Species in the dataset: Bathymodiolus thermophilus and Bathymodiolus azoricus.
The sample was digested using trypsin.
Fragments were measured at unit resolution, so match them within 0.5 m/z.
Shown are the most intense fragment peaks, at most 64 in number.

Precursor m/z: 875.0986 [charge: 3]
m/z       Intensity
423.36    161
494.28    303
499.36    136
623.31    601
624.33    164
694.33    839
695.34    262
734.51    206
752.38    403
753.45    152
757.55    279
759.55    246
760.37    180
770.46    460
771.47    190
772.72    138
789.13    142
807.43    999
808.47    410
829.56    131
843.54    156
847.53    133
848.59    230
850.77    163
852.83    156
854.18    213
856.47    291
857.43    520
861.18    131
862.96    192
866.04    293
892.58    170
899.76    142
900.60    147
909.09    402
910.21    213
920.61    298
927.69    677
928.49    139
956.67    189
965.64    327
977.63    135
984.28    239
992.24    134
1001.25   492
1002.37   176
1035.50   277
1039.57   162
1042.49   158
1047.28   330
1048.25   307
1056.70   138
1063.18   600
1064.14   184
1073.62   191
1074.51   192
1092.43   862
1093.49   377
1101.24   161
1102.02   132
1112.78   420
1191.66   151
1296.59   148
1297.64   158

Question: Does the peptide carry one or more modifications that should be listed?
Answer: Yes, it has oxidation on M24.

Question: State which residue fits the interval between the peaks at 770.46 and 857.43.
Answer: Spacing 86.97 -> serine (S), residue mass 87.03.

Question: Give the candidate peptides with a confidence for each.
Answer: SIAQVGTISANSDTSVGDIIAEAM[+15.9949]EK
Confidence in the match: 99%

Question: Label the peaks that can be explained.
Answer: y3 at 423.36; y4 at 494.28; b5 at 499.36; y5 at 623.31; y5 isotope at 624.33; y6 at 694.33; y6 isotope at 695.34; b16-H2O 2+ at 757.55; b8 at 770.46; b8 isotope at 771.47; y7 at 807.43; y7 isotope at 808.47; b18-H2O 2+ at 843.54; y16 2+ at 848.59; b9 at 857.43; b19 2+ at 909.09; y8 at 920.61; y18 2+ at 927.69; b20-H2O 2+ at 956.67; b20 2+ at 965.64; y19 2+ at 984.28; b21-H2O 2+ at 992.24; b21 2+ at 1001.25; y9 at 1035.50; b11 at 1042.49; b22-H2O 2+ at 1056.70; y21 2+ at 1063.18; y10-H2O at 1074.51; y10 at 1092.43; y10 isotope at 1093.49; b23 2+ at 1101.24; y22 2+ at 1112.78; y11 at 1191.66

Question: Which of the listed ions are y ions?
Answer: y3, y4, y5, y6, y7, y8, y9, y10, y11, y16, y18, y19, y21 and y22.